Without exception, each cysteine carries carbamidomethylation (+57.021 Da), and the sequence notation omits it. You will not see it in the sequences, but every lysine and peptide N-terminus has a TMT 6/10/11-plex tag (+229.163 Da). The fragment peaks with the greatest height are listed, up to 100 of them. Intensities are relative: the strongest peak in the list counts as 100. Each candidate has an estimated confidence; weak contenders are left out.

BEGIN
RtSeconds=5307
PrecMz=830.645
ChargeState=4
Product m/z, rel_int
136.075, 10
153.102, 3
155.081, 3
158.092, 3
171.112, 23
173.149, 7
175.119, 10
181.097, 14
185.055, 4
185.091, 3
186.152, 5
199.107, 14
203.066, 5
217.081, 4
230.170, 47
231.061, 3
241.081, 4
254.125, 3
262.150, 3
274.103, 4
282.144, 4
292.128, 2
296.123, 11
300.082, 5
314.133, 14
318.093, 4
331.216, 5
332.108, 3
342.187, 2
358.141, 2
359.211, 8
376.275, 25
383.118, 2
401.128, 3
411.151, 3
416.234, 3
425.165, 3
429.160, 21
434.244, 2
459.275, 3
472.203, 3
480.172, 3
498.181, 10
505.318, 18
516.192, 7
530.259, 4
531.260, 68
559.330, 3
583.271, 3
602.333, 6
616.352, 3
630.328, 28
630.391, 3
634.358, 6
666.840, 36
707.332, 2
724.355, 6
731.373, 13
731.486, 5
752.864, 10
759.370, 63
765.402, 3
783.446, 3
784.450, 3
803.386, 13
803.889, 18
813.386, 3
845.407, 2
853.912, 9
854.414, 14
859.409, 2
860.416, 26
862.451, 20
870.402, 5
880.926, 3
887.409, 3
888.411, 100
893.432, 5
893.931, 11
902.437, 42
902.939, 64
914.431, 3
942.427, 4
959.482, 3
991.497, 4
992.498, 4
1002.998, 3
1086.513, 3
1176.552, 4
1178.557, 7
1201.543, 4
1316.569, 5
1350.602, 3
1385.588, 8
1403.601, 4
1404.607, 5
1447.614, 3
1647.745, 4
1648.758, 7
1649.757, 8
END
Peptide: EGDVEEPTDDSLPTTGDAGGREPMEEK
Certainty: 0.99
Calculated mass: 3318.5451 Da
Matched intensity: 83%
Bond coverage: 22 of 26
Organism: Homo sapiens
Neutral mass: 3318.551 Da
Order not fixed by the main ion series: P7-T8, A18-R21
Ions assigned:
888.411	b6
531.260	b3
902.939	y15++ iso1
759.370	b5
230.170	cleaved tag
902.437	y15++
666.840	y10++
630.328	b4
860.416	a6
376.275	y1
171.112	int(PT-CO)
429.160	int(PTDD)
862.451	y5
505.318	y2
803.889	y13++ iso1
181.097	int(PT-H2O)
199.107	int(PT)
314.133	int(PTD)
854.414	y14++ iso1
731.373	a5
803.386	y13++
893.931	y15-NH3++
296.123	int(PTD-H2O)
752.864	y12++
853.912	y14++
1385.588	b11-H2O
359.211	b1
516.192	int(PTDDS)
634.358	y3
602.333	a4
724.355	y11++
1404.607	b11 iso1
203.066	int(DS)
331.216	a1
300.082	int(DDS-H2O)
1316.569	b10
870.402	b6-H2O
893.432	y15-H2O++
1201.543	b9
992.498	y6 iso1
217.081	int(TD)
991.497	y6
318.093	int(DDS)
1403.601	b11
274.103	int(TGD)
185.055	int(DS-H2O)
231.061	int(DD)
416.234	b2
472.203	int(PTTGD)
765.402	y4
1086.513	b8
332.108	int(TDD)
616.352	y3-H2O
342.187	int(AGGR)
358.141	int(EPM)
845.407	y14-NH3++

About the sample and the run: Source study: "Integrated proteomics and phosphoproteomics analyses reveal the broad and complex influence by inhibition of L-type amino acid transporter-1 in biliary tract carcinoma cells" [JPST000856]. Biological source: Homo sapiens. Experimental condition: strain: KKU-055; material: biliary tract cancer cells; extract: whole proteome. The sample was digested using trypsin. Spectra were acquired on Q Exactive.